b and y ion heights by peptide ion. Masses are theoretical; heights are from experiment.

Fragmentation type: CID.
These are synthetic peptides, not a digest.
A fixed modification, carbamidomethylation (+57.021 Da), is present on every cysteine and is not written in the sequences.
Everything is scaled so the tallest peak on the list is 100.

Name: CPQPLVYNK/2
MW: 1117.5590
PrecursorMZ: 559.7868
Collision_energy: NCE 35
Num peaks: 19
258.091 13 b2
261.156 10 y2
262.147 1 y4^2
318.689 3 y5^2
367.216 3 y6^2
386.149 38 b3
424.219 56 y3
431.245 10 y7^2
479.771 18 y8^2
483.202 1 b4
523.287 28 y4
596.286 13 b5
636.372 6 y5
695.354 25 b6
733.424 100 y6
858.418 15 b7
861.483 14 y7
958.536 3 y8
972.461 14 b8

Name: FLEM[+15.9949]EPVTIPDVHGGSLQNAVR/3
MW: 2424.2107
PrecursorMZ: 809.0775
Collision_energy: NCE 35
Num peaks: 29
261.160 2 b2
390.202 3 b3
519.776 5 y10^2
537.238 4 b4
569.310 10 y11^2
587.326 4 y5
626.823 1 y12^2
666.280 17 b5
675.350 38 y13^2
731.892 16 y14^2
763.333 2 b6
782.416 20 y15^2
787.442 9 y7
791.385 2 b14^2
831.950 4 y16^2
844.464 2 y8
862.401 4 b7
863.411 2 b16^2
880.476 100 y17^2
901.485 8 y9
944.997 16 y18^2
963.449 3 b8
1018.515 23 y19^2
1038.544 2 y10
1076.533 10 b9
1083.036 16 y20^2
1137.612 2 y11
1288.613 3 b11
1349.692 5 y13

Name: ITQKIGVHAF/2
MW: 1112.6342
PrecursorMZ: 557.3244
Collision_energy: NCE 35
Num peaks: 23
215.139 17 b2
237.123 10 y2
292.692 2 b5^2
322.182 2 y6^2
343.198 14 b3
370.737 10 b7^2
374.182 31 y3
386.229 7 y7^2
439.266 52 b8^2
450.259 40 y8^2
471.293 26 b4
473.251 19 y4
474.785 74 b9^2
500.782 100 y9^2
530.272 60 y5
584.377 21 b5
641.398 12 b6
643.356 45 y6
740.466 31 b7
771.451 38 y7
877.525 12 b8
899.510 29 y8
1000.557 7 y9

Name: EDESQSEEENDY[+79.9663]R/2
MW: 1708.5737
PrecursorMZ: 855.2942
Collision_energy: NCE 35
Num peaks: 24
374.119 4 b3
418.149 21 y2
461.151 3 b4
533.176 17 y3
561.193 1 y8^2
589.210 9 b5
625.222 5 y9^2
647.219 34 y4
668.738 17 y10^2
676.242 5 b6
733.259 11 y11^2
776.261 34 y5
790.773 6 y12^2
805.285 12 b7
905.304 48 y6
934.327 10 b8
1034.346 23 y7
1063.370 7 b9
1121.378 100 y8
1177.413 4 b10
1249.437 2 y9
1292.440 15 b11
1336.469 14 y10
1535.469 3 b12

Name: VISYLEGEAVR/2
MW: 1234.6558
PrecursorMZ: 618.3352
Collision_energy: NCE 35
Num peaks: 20
175.119 1 y1
213.160 14 b2
274.187 8 y2
300.192 6 b3
345.224 10 y3
463.255 10 b4
474.267 7 y4
512.259 9 y9^2
531.289 45 y5
568.801 5 y10^2
576.339 17 b5
660.331 46 y6
705.382 16 b6
762.403 4 b7
773.415 31 y7
891.446 7 b8
936.479 17 y8
962.483 9 b9
1023.511 100 y9
1061.551 13 b10

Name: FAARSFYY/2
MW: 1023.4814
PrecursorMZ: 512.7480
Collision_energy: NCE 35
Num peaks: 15
182.081 34 y1
219.113 11 b2
290.150 1 b3
340.679 2 b6^2
345.145 30 y2
422.211 17 b7^2
446.251 9 b4
492.213 2 y3
533.283 4 b5
579.245 2 y4
680.352 38 b6
735.346 4 y5
806.383 34 y6
843.415 100 b7
877.420 4 y7

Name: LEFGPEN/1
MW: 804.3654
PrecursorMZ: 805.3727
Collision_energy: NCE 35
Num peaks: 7
359.156 31 y3
416.178 20 y4
447.224 1 b4
544.277 2 b5
563.246 100 y5
673.319 26 b6
692.289 2 y6

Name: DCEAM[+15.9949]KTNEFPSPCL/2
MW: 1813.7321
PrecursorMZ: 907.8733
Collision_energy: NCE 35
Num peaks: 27
276.065 2 b2
389.185 43 y3
405.107 2 b3
476.217 7 y4
548.208 2 b9^2
573.270 75 y5
623.180 11 b5
670.268 16 b11^2
705.823 8 y12^2
713.784 7 b12^2
720.339 79 y6
751.275 8 b6
762.311 7 b13^2
770.345 7 y13^2
842.326 87 b14^2
849.381 57 y7
850.360 100 y14^2
852.323 25 b7
963.424 7 y8
966.366 7 b8
1064.472 8 y9
1095.408 71 b9
1192.567 7 y10
1242.477 95 b10
1339.529 8 b11
1410.639 7 y12
1426.561 31 b12

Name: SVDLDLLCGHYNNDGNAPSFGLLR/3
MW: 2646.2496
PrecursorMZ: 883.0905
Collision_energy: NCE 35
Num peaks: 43
288.203 1 y2
302.135 2 b3
395.235 8 y7^2
401.287 1 y3
415.219 1 b4
430.753 1 y8^2
458.309 4 y4
530.246 3 b5
605.377 4 y5
630.820 2 y12^2
643.330 4 b6
692.409 6 y6
694.319 2 b12^2
751.341 3 b13^2
756.414 3 b7
769.373 2 y14^2
789.462 100 y7
808.854 6 b14^2
837.365 7 b15^2
837.903 6 y15^2
860.499 19 y8
866.414 14 y16^2
894.386 3 b16^2
916.444 6 b8
929.905 72 b17^2
946.429 20 y17^2
974.542 7 y9
1002.971 16 y18^2
1031.563 9 y10
1059.513 10 y19^2
1095.481 2 b20^2
1110.525 2 b10
1117.026 14 y20^2
1146.590 8 y11
1173.568 2 y21^2
1180.534 2 b22^2
1231.082 18 y22^2
1237.076 2 b23^2
1260.633 2 y12
1273.588 2 b11
1387.631 2 b12
1501.674 1 b13
1858.802 2 b17